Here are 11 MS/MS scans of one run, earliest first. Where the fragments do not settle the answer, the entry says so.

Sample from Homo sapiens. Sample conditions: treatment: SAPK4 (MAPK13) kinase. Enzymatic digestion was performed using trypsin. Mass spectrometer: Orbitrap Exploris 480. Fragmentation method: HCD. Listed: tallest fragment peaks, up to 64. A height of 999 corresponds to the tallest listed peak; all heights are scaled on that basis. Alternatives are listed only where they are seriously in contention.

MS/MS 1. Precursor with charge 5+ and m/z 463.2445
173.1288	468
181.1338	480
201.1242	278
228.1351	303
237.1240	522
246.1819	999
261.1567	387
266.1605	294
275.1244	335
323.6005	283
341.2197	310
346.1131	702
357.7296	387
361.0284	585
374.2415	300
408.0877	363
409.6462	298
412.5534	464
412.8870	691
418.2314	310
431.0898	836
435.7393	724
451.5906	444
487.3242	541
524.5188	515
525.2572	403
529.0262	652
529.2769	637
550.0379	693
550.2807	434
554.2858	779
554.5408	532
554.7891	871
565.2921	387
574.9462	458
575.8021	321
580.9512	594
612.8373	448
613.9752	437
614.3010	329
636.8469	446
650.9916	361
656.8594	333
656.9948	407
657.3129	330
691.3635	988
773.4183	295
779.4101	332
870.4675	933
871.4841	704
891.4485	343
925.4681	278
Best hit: unknown

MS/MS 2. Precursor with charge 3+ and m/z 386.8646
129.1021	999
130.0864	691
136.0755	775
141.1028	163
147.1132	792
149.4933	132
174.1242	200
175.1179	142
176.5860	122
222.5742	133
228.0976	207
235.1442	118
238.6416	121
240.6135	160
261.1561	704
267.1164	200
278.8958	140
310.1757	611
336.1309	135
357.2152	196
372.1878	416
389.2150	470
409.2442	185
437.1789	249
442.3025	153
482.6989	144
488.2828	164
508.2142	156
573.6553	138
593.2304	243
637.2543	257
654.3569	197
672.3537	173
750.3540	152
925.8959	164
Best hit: (+26)-TDHGAEIVYK
Est. probability: 0.75
Explained peaks:
ion	m/z
y(1)-H2O	129.10
y(1)-NH3	130.09
imm Y	136.08
y(1)	147.11
y(2)	310.18
y(3)	409.24
b(4)	437.18
b(5)	508.21
b(6)	637.25
b(7)	750.35

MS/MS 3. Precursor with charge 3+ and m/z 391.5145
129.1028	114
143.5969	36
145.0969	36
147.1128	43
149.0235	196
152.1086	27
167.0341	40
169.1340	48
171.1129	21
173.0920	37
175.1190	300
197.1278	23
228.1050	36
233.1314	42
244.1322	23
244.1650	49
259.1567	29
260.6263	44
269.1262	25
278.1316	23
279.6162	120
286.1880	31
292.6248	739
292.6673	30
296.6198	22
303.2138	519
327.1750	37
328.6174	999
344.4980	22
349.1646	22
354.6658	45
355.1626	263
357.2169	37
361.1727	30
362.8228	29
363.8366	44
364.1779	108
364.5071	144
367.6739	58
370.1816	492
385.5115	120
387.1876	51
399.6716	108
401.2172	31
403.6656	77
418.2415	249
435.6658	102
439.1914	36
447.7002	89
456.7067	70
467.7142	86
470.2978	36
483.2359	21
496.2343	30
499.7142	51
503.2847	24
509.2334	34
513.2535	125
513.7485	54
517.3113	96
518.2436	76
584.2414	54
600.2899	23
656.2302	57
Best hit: M(ox)LELDVDKR plus a calcium ion in place of two protons (+37.947 Da), site not determined
Est. probability: 0.90
Explained peaks:
ion	m/z
y(2)-NH3^2	143.60
y(2)^2	152.11
y(1)	175.12
b(2)-CH4SO	197.13
a(2)	233.13
y(4)^2	259.16
y(2)-NH3	286.19
y(2)	303.21
precursor-CH4SO^3	370.18
precursor-H2O^3	385.51
y(3)-NH3	401.22
y(3)	418.24
y(7)-H2O^2	447.70
y(7)^2	456.71
b(8)^2	499.71
y(8)^2	513.25
y(4)	517.31
b(5)	656.23

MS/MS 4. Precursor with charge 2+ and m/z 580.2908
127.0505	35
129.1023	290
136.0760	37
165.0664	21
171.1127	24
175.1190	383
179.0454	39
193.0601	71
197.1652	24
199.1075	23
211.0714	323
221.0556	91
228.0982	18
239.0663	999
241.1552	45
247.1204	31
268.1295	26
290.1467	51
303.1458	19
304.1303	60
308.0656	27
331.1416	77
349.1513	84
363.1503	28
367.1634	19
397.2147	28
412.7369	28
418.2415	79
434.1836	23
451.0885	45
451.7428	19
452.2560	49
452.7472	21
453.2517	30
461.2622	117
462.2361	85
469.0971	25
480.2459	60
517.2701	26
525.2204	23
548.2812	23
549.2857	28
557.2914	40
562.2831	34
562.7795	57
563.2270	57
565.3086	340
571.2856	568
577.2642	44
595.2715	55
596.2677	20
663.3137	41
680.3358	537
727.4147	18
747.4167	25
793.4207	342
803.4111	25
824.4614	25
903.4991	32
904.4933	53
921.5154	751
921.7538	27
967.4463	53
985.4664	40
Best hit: SEKLDFKDR plus a sodium ion in place of a proton (+21.982 Da), site not determined
Est. probability: 0.90
Explained peaks:
ion	m/z
y(1)	175.12
a(2)	211.07
b(2)-H2O	221.06
b(2)	239.07
y(2)	290.15
b(3)-H2O	349.15
b(3)	367.16
y(6)^2	397.21
y(3)	418.24
y(7)-H2O^2	452.26
y(7)-NH3^2	452.75
y(7)^2	461.26
b(4)-H2O	462.24
b(4)	480.25
y(4)-NH3	548.28
y(4)	565.31
precursor-H2O^2	571.29
b(5)-H2O	577.26
b(5)	595.27
y(5)-NH3	663.31
y(5)	680.34
y(6)	793.42
y(7)-H2O	903.50
y(7)-NH3	904.49
y(7)	921.52
b(8)-H2O	967.45
b(8)	985.47

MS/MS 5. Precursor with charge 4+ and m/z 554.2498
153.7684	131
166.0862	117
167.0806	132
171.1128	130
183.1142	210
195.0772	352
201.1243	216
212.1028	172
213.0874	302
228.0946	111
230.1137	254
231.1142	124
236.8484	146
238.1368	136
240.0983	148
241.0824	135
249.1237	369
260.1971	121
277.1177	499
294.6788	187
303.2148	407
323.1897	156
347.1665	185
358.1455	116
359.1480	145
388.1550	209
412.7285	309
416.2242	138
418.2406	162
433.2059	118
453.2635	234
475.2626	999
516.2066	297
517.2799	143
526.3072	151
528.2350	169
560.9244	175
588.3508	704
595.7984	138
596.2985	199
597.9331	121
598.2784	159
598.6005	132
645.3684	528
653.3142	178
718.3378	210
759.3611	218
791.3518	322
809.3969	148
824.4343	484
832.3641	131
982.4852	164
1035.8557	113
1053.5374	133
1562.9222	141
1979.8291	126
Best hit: unidentified

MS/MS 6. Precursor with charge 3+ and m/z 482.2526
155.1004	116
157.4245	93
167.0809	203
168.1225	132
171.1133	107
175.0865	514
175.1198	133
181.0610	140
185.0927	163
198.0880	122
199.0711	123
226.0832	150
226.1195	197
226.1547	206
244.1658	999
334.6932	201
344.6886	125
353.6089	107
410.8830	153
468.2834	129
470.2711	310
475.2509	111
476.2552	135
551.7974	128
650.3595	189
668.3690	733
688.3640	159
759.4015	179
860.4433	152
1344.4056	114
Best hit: QDVNKTAW(ox)ELPK
Est. probability: 0.40
Explained peaks:
ion	m/z
b(2)-H2O	226.08
y(2)-H2O	226.15
y(2)	244.17
y(5)^2	344.69
y(4)-H2O	468.28
precursor-H2O^3	476.26
y(9)^2	551.80
y(5)	688.36
y(6)	759.40
y(7)	860.44

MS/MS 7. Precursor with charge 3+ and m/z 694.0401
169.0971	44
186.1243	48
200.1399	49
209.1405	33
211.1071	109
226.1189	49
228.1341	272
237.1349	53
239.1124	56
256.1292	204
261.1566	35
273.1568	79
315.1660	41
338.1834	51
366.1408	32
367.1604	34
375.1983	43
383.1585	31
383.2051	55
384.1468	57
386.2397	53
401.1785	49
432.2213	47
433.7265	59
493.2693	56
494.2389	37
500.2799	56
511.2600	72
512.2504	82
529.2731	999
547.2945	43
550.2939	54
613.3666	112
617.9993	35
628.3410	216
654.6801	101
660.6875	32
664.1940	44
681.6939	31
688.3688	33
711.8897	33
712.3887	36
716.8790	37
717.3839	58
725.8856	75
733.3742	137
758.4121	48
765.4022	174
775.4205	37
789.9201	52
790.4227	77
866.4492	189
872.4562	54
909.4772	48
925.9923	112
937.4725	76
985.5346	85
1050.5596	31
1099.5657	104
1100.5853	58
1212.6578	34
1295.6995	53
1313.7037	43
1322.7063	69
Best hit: no peptide assigned

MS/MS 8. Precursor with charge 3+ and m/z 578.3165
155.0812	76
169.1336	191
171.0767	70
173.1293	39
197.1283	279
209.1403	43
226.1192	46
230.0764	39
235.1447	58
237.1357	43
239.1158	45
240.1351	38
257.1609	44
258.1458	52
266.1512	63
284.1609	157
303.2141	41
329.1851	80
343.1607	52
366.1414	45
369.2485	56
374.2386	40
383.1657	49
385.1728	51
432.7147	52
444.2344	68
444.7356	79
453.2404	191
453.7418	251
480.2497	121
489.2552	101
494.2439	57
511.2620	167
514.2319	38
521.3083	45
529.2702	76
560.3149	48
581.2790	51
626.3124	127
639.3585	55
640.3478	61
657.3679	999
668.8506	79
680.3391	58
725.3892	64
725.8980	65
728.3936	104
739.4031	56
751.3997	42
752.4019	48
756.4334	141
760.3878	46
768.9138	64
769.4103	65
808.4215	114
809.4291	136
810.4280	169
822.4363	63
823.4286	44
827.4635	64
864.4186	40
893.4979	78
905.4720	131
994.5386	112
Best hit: (+26)-IGSLDNITHVPGGGNKK
Est. probability: 0.65
Explained peaks:
ion	m/z
int PG	155.08
a(2)	169.13
b(2)	197.13
int HV-CO	209.14
int DN	230.08
int HV	237.14
int TH	239.12
int GSL-H2O	240.14
int GSL	258.15
b(3)-H2O	266.15
b(3)	284.16
y(7)^2	329.19
int LDN	343.16
int PGGGN	383.17
b(9)-H2O^2	480.25
b(9)^2	489.26
int PGGGNK	511.26
y(6)	560.31
b(6)	626.31
y(7)-NH3	640.35
y(7)	657.37
y(13)^2	668.85
y(14)^2	725.39
b(7)	739.40
y(8)	756.43
y(15)-NH3^2	760.39
y(15)^2	768.91
y(15)^2 M+1	769.41
b(8)-H2O	822.44
b(8)-NH3	823.43
y(9)	893.50
y(10)	994.54

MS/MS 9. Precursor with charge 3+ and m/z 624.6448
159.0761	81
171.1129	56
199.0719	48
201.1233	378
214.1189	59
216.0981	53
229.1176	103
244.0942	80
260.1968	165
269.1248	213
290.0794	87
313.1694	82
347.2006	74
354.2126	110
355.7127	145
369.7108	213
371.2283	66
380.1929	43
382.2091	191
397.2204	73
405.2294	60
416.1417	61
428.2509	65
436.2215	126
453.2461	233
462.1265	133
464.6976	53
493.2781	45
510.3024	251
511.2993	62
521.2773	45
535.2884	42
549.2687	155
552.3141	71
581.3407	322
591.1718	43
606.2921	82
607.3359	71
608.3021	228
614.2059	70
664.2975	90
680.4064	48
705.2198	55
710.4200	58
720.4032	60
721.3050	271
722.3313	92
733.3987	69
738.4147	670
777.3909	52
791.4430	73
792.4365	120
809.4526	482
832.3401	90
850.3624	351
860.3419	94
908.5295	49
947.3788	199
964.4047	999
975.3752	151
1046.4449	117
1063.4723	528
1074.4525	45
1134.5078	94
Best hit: DLKPGNLAVNE(cam)DC(cam)ELK
Est. probability: 0.70
Explained peaks:
ion	m/z
int AV	171.11
a(2)	201.12
int VN	214.12
b(2)	229.12
y(2)	260.20
int PGN	269.12
int C(cam)E	290.08
b(6)^2	313.17
b(7)^2	369.71
y(3)-H2O	371.23
int PGNL	382.21
int KPGN	397.22
b(8)^2	405.23
int NE(cam)D	416.14
int PGNLA	453.25
int E(cam)DC(cam)	462.13
b(5)-H2O	493.28
y(4)	549.27
int PGNLAV	552.31
int E(cam)DC(cam)E	591.17
b(6)-NH3	608.30
y(5)	664.30
a(7)	710.42
b(7)-H2O	720.40
b(7)	738.41
b(8)-H2O	791.44
b(8)	809.45
y(6)	850.36
y(7)-NH3	947.38
y(7)	964.40
y(8)-NH3	1046.44
y(8)	1063.47
y(9)	1134.51

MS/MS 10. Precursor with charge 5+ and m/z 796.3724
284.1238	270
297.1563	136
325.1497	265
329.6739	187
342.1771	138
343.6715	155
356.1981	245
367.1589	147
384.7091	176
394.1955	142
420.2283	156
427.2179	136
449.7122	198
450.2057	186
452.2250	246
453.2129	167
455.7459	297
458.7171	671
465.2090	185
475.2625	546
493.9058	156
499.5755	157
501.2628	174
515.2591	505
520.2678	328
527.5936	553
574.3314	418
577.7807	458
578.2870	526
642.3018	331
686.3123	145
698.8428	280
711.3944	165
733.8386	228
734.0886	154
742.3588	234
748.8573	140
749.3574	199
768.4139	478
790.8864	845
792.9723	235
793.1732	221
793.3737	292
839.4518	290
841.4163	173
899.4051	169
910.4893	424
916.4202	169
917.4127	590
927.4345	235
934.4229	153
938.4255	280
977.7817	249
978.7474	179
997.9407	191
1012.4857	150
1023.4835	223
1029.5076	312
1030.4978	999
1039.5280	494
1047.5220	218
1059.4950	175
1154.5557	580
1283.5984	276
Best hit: QAAAQPHTEIPEGTTAEEAGIGDTPSLEDEAAGHVTQAR, carrying a sodium ion in place of a proton (+21.982 Da) at an undetermined site
Est. probability: 0.90
Explained peaks:
ion	m/z
int PEG	284.12
int AQP	297.16
b(4)-NH3	325.15
b(4)	342.18
b(7)-H2O^2	343.67
y(6)^2	356.20
y(7)^2	384.71
b(8)-H2O^2	394.20
y(8)^2	420.23
int PSLE	427.22
b(5)-H2O	452.23
b(5)-NH3	453.21
y(9)^2	455.75
b(9)-H2O^2	458.72
int PHTE	465.21
y(4)	475.26
b(10)-H2O^2	515.26
y(10)^2	520.27
y(15)^3	527.59
y(5)	574.33
y(11)^2	577.78
y(11)^2 M+1	578.29
y(12)^2	642.30
y(13)^2	698.84
y(6)	711.39
y(14)^2	742.36
y(7)	768.41
y(15)^2	790.89
precursor-NH3^5	792.97
precursor-NH3^5 M+1	793.17
precursor-NH3^5 M+2	793.37
y(8)	839.45
y(16)^2	841.42
y(9)	910.49
b(9)-H2O	916.42
b(9)-NH3	917.41
y(18)^2	938.43
y(29)^3	977.78
y(20)^2	1023.48
b(10)-H2O	1029.51
b(10)-NH3	1030.50
y(10)	1039.53
b(10)	1047.52
y(11)	1154.56
y(12)	1283.60

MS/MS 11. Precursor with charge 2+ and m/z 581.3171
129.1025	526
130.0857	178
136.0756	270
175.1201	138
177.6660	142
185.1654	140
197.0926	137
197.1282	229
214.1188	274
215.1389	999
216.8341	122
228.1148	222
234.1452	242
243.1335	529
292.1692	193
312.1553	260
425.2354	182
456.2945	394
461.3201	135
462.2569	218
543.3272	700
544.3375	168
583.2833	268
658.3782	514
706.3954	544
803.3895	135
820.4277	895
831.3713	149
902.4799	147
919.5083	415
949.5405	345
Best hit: none found